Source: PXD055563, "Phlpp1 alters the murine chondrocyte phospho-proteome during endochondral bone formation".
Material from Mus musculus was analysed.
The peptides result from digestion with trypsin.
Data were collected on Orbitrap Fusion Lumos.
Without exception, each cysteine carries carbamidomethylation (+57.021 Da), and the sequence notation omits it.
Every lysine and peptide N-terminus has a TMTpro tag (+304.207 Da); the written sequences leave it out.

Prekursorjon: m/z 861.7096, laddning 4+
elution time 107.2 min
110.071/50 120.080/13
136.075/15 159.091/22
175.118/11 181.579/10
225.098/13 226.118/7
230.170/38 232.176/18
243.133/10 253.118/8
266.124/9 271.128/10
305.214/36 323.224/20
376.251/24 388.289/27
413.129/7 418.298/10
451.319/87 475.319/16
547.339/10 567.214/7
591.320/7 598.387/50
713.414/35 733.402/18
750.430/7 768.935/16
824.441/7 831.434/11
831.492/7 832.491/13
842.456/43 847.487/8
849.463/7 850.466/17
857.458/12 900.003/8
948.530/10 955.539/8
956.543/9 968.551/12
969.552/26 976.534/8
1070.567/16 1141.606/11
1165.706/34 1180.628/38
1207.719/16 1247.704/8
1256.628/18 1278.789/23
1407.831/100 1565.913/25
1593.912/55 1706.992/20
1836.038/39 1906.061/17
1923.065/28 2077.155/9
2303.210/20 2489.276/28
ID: AVEEKIEWLESHQDADIEDFK (0.99)
Modifications: only the fixed ones
Matched intensity: 67%
Bonds covered: 18 of 20
Source protein: Endoplasmic reticulum chaperone BiP (Hspa5, P20029)
Residues: 598-618
Residues the ladder does not order: H12-Q13
Fragment assignments: 1407.831 [b7] | 451.319 [y1] | 1593.912 [b8] | 110.071 [H immonium] | 598.387 [y2] | 842.456 [y4] | 1836.038 [b10] | 305.214 [tag ion] | 713.414 [y3] | 1165.706 [b5] | 1923.065 [b11] | 2489.276 [b16] | 1565.913 [a8] | 376.251 [b1] | 1278.789 [b6] | 159.091 [W immonium] | 1706.992 [b9] | 2303.210 [b14] | 733.402 [b4] | 1256.628 [y8] | 1070.567 [y6] | 475.319 [b2] | 225.098 [internal-SH] | 120.080 [F immonium] | 857.458 [precursor-NH3⁴⁺] | 1141.606 [y7] | 243.133 [internal-IE] | 956.543 [y5 iso1] | 266.124 [internal-HQ] | 955.539 [y5] | 824.441 [y4-H2O]